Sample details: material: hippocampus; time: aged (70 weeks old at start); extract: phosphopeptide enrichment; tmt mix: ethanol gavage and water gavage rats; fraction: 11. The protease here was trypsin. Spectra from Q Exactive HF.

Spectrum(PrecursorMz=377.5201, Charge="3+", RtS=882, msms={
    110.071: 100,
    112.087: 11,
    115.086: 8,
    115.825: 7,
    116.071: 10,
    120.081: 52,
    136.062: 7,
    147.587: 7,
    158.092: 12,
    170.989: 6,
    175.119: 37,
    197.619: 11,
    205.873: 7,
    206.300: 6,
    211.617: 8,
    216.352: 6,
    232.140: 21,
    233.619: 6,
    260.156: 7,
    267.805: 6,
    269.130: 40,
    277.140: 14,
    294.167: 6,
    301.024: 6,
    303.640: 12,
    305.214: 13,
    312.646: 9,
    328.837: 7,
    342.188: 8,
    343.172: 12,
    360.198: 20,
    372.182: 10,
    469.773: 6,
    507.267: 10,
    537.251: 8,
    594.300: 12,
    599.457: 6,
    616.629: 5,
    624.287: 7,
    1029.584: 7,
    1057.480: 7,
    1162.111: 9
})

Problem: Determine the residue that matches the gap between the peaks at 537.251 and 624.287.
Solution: The gap equals 87.036 and corresponds to serine (S), which has a residue mass of 87.032.

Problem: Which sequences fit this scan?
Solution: {"HRQDSFQGR": "near certain, 99%"}

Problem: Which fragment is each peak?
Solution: 110.071 immonium H | 112.087 immonium R-NH3 | 120.081 immonium F | 147.587 b2 2+ | 158.092 y1-NH3 | 175.119 y1 | 211.617 b3 2+ | 232.140 y2 | 269.130 b4 2+ | 277.140 b2-NH3 | 294.167 b2 | 303.640 b5-H2O 2+ | 312.646 b5 2+ | 342.188 y3-H2O | 343.172 y3-NH3 | 360.198 y3 | 507.267 y4 | 537.251 b4 | 594.300 y5 | 624.287 b5